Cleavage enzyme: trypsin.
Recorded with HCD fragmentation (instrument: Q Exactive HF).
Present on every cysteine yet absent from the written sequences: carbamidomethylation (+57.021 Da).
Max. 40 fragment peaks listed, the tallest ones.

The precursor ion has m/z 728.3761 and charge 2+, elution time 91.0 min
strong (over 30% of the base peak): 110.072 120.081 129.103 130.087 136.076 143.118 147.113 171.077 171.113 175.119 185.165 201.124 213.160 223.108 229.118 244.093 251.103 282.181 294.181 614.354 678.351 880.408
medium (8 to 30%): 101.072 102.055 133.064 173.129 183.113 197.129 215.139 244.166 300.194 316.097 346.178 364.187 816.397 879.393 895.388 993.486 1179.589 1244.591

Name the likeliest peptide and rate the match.
VLSYISDPTM[+15.9949]VSK
Probability: 99%

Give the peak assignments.
185.165: a2, 136.076: imm. Y, 147.113: y1, 213.160: b2, 129.103: y1-H2O, 678.351: y6, 130.087: y1-NH3, 880.408: y8, 614.354: y6-CH4SO, 282.181: b3-H2O, 300.194: b3, 993.486: y9, 364.187: int LSY, 346.178: int LSY-H2O, 1179.589: y11-CH4SO

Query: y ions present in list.
y1, y6, y8 and y9.

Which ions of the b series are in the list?
b2 and b3.

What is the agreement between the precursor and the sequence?
The error is +3.4 ppm, given a calculated m/z of 728.3736.

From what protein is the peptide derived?
RBR-type E3 ubiquitin transferase (ari-1.3, O01963, Caenorhabditis elegans), residues 181 to 193.